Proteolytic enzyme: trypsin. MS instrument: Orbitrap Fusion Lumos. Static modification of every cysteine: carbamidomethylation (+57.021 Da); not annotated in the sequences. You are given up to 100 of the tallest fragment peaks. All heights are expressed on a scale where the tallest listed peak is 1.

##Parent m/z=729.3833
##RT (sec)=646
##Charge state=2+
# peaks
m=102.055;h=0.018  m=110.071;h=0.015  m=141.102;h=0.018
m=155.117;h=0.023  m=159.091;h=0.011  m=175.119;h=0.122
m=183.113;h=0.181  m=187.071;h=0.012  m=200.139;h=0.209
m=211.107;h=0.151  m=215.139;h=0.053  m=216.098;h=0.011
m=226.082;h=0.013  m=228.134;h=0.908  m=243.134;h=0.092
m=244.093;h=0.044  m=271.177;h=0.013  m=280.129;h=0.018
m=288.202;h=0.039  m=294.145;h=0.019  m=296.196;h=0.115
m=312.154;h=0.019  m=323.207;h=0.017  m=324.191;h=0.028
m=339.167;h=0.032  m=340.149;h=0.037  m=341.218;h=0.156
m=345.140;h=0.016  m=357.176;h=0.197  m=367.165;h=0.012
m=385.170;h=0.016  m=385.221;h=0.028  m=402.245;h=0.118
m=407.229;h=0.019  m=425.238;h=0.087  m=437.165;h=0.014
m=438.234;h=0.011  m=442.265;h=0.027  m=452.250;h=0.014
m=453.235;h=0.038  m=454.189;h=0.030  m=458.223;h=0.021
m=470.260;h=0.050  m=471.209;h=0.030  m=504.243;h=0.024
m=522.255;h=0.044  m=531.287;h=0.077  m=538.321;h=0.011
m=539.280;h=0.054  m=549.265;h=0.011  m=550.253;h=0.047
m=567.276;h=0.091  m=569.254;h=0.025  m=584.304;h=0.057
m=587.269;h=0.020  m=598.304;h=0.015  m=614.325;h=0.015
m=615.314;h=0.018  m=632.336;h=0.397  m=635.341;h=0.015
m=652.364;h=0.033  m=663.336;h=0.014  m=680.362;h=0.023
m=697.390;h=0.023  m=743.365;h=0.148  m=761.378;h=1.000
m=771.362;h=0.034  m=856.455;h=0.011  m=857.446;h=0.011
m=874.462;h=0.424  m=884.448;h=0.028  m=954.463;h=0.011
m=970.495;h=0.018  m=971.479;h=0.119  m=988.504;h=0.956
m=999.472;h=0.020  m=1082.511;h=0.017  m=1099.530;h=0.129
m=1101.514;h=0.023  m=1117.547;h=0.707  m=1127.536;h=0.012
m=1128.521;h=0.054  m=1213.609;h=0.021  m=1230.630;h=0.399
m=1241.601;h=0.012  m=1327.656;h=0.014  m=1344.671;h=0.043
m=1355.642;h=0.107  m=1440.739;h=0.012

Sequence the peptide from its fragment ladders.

Precursor m/z 729.3833 at 2+ works out to 1456.752 Da neutral mass.

Reading the y ions from the C-terminus, with water plus a proton (19.018) as the start:
y1 175.119: +156.101 = R
y2 288.202: +113.083 = L/I
y3 402.245: +114.043 = N
y4 531.287: +129.042 = E
y5 632.336: +101.049 = T
y6 761.378: +129.042 = E
y7 874.462: +113.084 = L/I
y8 988.504: +114.042 = N
y9 1117.547: +129.043 = E
y10 1230.630: +113.083 = L/I
y11 1344.671: +114.041 = N
Step from the last y ion to MH+: 113.09 = L/I

Take a proton (1.007) as the start and read the b series from the N-terminus:
b2 228.134: +227.127 = perhaps A + R, or L/I + N, or Q + V (order unknown)
b3 341.218: +113.084 = L/I
b4 470.260: +129.042 = E
b5 584.304: +114.044 = N
b6 697.390: +113.086 = L/I

Peptide match LNLENIETENIR; calc. mass 1456.752 Da. Telling L from I takes more than these masses.

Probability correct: 99%
Fragment matches: 102.055 -> imm. E | 175.119 -> y1+ | 200.139 -> a2+ | 211.107 -> b2-NH3+ | 215.139 -> int. LE-CO | 216.098 -> int. EN-CO | 226.082 -> int. EN-H2O | 228.134 -> b2+ | 243.134 -> int. LE | 244.093 -> int. EN | 271.177 -> y2-NH3+ | 288.202 -> y2+ | 323.207 -> b3-H2O+ | 324.191 -> b3-NH3+ | 339.167 -> int. NLE-H2O | 341.218 -> b3+ | 345.140 -> int. TEN | 357.176 -> int. NLE | 385.221 -> y3-NH3+ | 402.245 -> y3+ | 442.265 -> a4+ | 452.250 -> b4-H2O+ | 453.235 -> b4-NH3+ | 458.223 -> int. NIET | 470.260 -> b4+ | 531.287 -> y4+ | 567.276 -> b5-NH3+ | 584.304 -> b5+ | 614.325 -> y5-H2O+ | 615.314 -> y5-NH3+ | 632.336 -> y5+ | 680.362 -> b6-NH3+ | 697.390 -> b6+ | 743.365 -> y6-H2O+ | 761.378 -> y6+ | 856.455 -> y7-H2O+ | 874.462 -> y7+ | 970.495 -> y8-H2O+ | 971.479 -> y8-NH3+ | 988.504 -> y8+ | 1099.530 -> y9-H2O+ | 1117.547 -> y9+ | 1213.609 -> y10-NH3+ | 1230.630 -> y10+ | 1327.656 -> y11-NH3+ | 1344.671 -> y11+